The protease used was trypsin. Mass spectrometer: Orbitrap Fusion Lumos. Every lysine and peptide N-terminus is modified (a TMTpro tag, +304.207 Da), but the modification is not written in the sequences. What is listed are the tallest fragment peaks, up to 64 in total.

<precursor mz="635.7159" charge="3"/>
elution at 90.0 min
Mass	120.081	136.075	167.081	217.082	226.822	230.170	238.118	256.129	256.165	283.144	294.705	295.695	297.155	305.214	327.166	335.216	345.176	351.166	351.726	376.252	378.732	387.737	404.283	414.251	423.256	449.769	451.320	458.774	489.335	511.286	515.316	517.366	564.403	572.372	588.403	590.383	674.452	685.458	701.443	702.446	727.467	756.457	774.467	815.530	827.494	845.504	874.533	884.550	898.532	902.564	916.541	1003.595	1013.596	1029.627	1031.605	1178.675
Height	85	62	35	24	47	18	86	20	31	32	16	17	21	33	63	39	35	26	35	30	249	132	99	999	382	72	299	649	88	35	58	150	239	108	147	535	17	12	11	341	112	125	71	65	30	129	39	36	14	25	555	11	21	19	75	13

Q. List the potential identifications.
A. VLANLSEFYLK (very strong)

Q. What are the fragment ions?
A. 702.446 [b4], 451.320 [y1], 564.403 [y2], 517.366 [b2], 588.403 [b3], 727.467 [y3], 404.283 [b1], 120.081 [Imm-F], 1031.605 [b7], 815.530 [b5], 136.075 [Imm-Y], 874.533 [y4], 884.550 [b6-H2O], 305.214 [intact tag], 902.564 [b6], 1013.596 [b7-H2O], 674.452 [a4], 1178.675 [b8]